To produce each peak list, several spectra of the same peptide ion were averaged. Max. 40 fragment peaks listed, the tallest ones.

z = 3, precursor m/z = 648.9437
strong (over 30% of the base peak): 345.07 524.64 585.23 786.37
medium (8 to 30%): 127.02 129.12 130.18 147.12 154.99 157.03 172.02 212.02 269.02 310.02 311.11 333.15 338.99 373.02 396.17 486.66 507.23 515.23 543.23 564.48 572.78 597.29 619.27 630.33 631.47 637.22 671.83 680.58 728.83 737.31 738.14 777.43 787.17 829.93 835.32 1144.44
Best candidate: GNN(deam)SPNTDN(deam)GHTDNTASVK (more likely than not); GNNSPN(deam)TDN(deam)GHTDNTASVK (less likely)
Fragment annotation for the leading candidate: 129.12 (y1-18) | 147.12 (y1) | 154.99 (b2-17) | 172.02 (b2) | 269.02 (b3-18) | 333.15 (y3) | 515.23 (y10^2+) | 524.64 (y15^3+) | 572.78 (y11^2+) | 585.23 (b6) | 597.29 (b12-18^2+) | 619.27 (y6) | 630.33 (y12^2+) | 671.83 (y13-18^2+) | 728.83 (y14-18^2+) | 738.14 (y14^2+) | 777.43 (y15-18^2+) | 786.37 (y15^2+) | 829.93 (y16^2+) | 835.32 (y8) | 1144.44 (y11)

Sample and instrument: The sample was obtained from Zea mays. Fragmented using HCD. Expect fragment mass errors of up to 0.5 m/z.